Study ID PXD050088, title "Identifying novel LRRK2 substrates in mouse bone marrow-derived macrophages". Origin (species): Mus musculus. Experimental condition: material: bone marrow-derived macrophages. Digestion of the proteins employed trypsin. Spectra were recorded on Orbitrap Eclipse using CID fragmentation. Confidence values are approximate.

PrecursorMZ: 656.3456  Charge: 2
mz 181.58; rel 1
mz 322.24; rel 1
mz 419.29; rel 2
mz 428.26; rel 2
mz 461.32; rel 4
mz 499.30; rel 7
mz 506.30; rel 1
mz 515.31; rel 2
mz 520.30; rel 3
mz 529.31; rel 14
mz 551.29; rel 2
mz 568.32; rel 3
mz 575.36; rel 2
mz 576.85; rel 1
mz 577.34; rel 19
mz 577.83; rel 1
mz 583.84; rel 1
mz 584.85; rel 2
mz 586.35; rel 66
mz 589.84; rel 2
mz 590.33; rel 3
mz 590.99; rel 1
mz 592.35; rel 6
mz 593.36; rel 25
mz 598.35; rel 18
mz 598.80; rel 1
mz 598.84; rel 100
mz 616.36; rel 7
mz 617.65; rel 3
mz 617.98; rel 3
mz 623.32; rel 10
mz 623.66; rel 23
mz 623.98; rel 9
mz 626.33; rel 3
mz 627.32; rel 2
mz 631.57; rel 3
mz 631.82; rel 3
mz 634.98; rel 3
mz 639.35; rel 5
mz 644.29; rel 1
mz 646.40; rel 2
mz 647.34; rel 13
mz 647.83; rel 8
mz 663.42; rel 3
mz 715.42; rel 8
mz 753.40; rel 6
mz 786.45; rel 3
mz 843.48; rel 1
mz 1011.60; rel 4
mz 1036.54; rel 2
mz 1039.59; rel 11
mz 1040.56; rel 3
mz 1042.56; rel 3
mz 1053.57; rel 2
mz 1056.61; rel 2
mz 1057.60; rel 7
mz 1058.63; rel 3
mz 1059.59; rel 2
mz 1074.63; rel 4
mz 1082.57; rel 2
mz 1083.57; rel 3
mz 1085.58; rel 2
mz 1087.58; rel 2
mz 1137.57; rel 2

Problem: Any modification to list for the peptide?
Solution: Affirmative: a TMTpro tag on the N-terminus and phosphorylation on S4.

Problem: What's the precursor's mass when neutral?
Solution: 1310.677 Da, from (m/z − 1.00728) × 2.

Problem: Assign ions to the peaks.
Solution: [(428.26, "y4"), (499.30, "y5 +A"), (461.32, "b1 +(+304.21)-R"), (575.36, "b2 +N"), (646.40, "b3 +A"), (1137.57, "b8"), (568.32, "y6-H3PO4"), (639.35, "y7-H3PO4"), (753.40, "y8-H3PO4"), (715.42, "b4-H3PO4"), (786.45, "b5-H3PO4"), (843.48, "b6-H3PO4"), (1039.59, "b8-H3PO4"), (520.30, "b8-H3PO4 2+"), (647.34, "prec-H2O 2+"), (647.83, "prec-NH3 2+")]

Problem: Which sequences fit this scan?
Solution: (+304.21)-RNAS(+79.97)AGPVR (prob. 99%)

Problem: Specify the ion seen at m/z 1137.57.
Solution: The ion at m/z 1137.57 is b8, corresponding to the first 8 residues (RNASAGPV), charge 1+.

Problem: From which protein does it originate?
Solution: Caspase-7 (Casp7, P97864), residues 41 to 49.

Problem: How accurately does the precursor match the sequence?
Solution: Since the calculated m/z is 656.3463, the error works out to -1.1 ppm.

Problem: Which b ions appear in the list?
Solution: b1, b2, b3 and b8.